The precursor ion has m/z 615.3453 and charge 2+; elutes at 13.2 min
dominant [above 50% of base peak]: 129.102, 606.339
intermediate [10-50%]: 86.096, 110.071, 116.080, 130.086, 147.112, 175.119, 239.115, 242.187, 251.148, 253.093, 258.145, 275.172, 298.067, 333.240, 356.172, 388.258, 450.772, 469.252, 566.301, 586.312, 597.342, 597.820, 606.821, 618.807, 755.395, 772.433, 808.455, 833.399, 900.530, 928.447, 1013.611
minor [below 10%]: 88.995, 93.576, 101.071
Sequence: ESLKQQQLQK, near certain
Calculated mass: 1228.6776 Da
Precursor mass error: -1.2 ppm
Intensity explained: 57%
Source protein: Eukaryotic translation initiation factor 3 subunit H (TGME49_251500, A0A125YRK5)
Identified fragments:
imm L/I	86.096
imm Q	101.071
y1-18	129.102
y1-17	130.086
y1	147.112
int(LK)	242.187
y2-17	258.145
y2	275.172
y3	388.258
y7^2+	450.772
b8-18^2+	469.252
b5	586.312
parent-18^2+	606.339
y6-17	755.395
y6	772.433
y7	900.530
y8	1013.611

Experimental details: Sample: Toxoplasma gondii ME49. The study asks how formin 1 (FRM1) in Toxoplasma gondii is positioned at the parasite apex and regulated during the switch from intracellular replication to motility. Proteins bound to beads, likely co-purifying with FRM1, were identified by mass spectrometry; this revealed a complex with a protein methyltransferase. The sample: strain: ME49; extract: in-gel tryptic digest. Digested with trypsin. The peptides were measured on Orbitrap Eclipse.